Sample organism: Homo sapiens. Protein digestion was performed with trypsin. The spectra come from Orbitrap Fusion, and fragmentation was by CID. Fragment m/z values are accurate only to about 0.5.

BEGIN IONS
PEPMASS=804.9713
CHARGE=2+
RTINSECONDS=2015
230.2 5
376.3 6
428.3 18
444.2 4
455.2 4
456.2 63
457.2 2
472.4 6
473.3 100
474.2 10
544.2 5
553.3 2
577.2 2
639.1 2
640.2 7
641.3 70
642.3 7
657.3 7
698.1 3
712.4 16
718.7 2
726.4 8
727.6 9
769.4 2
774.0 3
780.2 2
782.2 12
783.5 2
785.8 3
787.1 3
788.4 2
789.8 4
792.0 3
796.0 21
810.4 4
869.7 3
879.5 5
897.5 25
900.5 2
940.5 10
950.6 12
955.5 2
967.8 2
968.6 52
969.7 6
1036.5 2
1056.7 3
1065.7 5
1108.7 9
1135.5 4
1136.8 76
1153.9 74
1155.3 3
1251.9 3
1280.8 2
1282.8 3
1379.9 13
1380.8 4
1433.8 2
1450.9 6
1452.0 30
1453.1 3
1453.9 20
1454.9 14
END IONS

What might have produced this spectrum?
(tmt)-PEPSK(ac)SAPAPK(tmt) (99%)

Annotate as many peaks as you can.
y1 (376.3), a2 (428.3), y2-H2O (455.2), b2 (456.2), b2+i (457.2), y2 (473.3), y2+i (474.2), y3 (544.2), b3 (553.3), b4 (640.2), y4 (641.3), y4+i (642.3), y5 (712.4), p-H2O²⁺ (796.0), b5 (810.4), b6-H2O (879.5), b6 (897.5), a7 (940.5), b7-H2O (950.6), b7 (968.6), y8 (1056.7), b8 (1065.7), a9 (1108.7), y9-H2O (1135.5), b9 (1136.8), y9 (1153.9), y10 (1282.8)